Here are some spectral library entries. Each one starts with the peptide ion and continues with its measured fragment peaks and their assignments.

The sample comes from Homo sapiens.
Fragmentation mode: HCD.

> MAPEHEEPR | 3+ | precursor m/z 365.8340
110.072,9 <imm(H)>;
129.102,1;
130.069,10;
141.101,2;
156.026,1;
158.064,1;
175.090,13 <a2>;
175.119,2 <y1>;
199.108,5 <int. PE-CO>;
203.084,2 <b2>;
210.080,1;
221.103,1;
227.102,1 <int. PE>;
232.062,9;
233.123,2;
249.099,2 <int. EH-H2O>;
251.149,1;
255.145,1 <y2-NH3>;
263.052,8;
266.037,3;
267.109,2 <int. EH>;
272.172,32 <y2>;
284.047,1;
294.933,1;
298.474,2 <y7+++>;
330.025,100;
334.162,17 <y5++>;
348.036,17;
349.831,1;
364.160,1 <int. PEH>;
378.139,2 <int. EHE-H2O>;
381.170,1;
389.676,2 <y6-H2O++>;
396.152,3 <int. EHE>;
398.681,1 <y6++>;
400.671,1;
401.213,2 <y3>;
403.674,5;
447.208,17 <y7++>;
482.727,6 <y8++>;
501.413,1;
512.248,1 <y4-H2O>;
530.257,14 <y4>;
622.245,2 <int. PEHEE>;
667.314,16 <y5>;
693.287,1;
778.359,2;
778.941,1;
796.355,9 <y6>;
806.346,2;
872.932,1;
916.568,1
Confidence: very strong, 99%

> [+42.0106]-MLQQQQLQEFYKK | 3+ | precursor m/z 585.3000
120.081,31 <imm(F)>;
129.103,47 <y1-H2O>;
130.087,17 <y1-NH3>;
131.118,27;
136.076,22 <imm(Y)>;
146.064,53 <a1>;
147.113,30 <y1>;
174.059,29 <b1>;
219.114,11;
225.124,19;
240.098,31;
242.150,61 <int. LQ>;
257.125,23 <int. QQ>;
275.207,21 <y2>;
281.980,19;
284.010,14;
287.142,13 <b2>;
292.165,17 <int. YK>;
295.013,22;
305.992,47;
368.156,30;
370.210,17 <int. LQQ>;
385.182,14 <int. QQQ>;
438.272,23 <y3>;
454.972,7;
482.053,27;
484.250,7;
496.216,14;
496.991,7;
500.065,35;
533.783,14 <y8-NH3++>;
539.077,12;
557.087,27;
597.321,13 <y9-H2O++>;
597.818,29 <y9-NH3++>;
606.327,18 <y9++>;
609.300,17;
626.326,11;
653.332,16;
661.347,42 <y10-H2O++>;
661.845,100 <y10-NH3++>;
670.357,29 <y10++>;
670.855,29 <y10++ iso1>;
714.383,42 <y5>;
716.869,11;
717.365,19;
725.383,38 <y11-H2O++>;
725.873,91 <y11-NH3++>;
734.385,31 <y11++>;
773.408,13;
782.407,13 <y12-NH3++>;
783.420,12;
790.928,39 <y12++>;
791.427,43 <y12++ iso1>;
824.448,10;
825.417,16 <y6-NH3>;
842.441,33 <y6>;
955.525,31 <y7>;
1066.548,14 <y8-NH3>;
1083.576,22 <y8>;
1194.625,11 <y9-NH3>;
1212.641,7;
1322.652,10;
1339.702,13 <y10>
Confidence: strong, 90%

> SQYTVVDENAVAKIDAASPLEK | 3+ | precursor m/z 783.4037
120.081,21;
129.102,46 <y1-H2O>;
130.086,11 <y1-NH3>;
136.076,46 <imm(Y)>;
147.113,27 <y1>;
159.113,9;
164.035,11;
171.076,9;
173.129,9 <int. TV-CO>;
175.119,18;
181.061,15;
199.072,14 <b2-NH3>;
200.140,10 <int. AK>;
201.123,18 <int. TV>;
211.144,9 <int. PL>;
216.098,100 <b2>;
217.082,15;
228.134,11;
229.118,14 <int. ID>;
235.108,10;
237.123,12 <int. YT-CO>;
240.134,17;
244.093,15 <int. EN>;
246.126,10;
246.181,8;
247.108,18 <int. YT-H2O>;
258.145,12 <y2-H2O>;
265.118,18 <int. YT>;
272.172,12;
276.155,15 <y2>;
299.171,10;
329.183,11;
340.187,11 <int. PLE>;
346.177,16;
373.151,9;
379.162,12 <b3>;
383.193,11;
393.179,9 <int. QYT>;
427.219,10 <int. SPLE>;
430.157,17 <int. DENA>;
462.199,19 <b4-H2O>;
486.292,40 <y4>;
529.225,13;
573.325,16 <y5>;
581.788,10;
628.293,12;
641.279,10;
657.358,12 <y19+++>;
684.401,30;
715.397,9 <y7>;
764.409,12;
830.426,22 <y8>;
881.490,16;
885.465,19 <y17++>;
888.390,10;
892.405,8;
935.002,15 <y18++>;
943.511,13 <y9>;
1071.608,13 <y10>;
1079.512,19;
1086.548,12;
1142.646,26 <y11>;
1241.705,13 <y12>;
1332.637,9
Confidence: very strong, 99%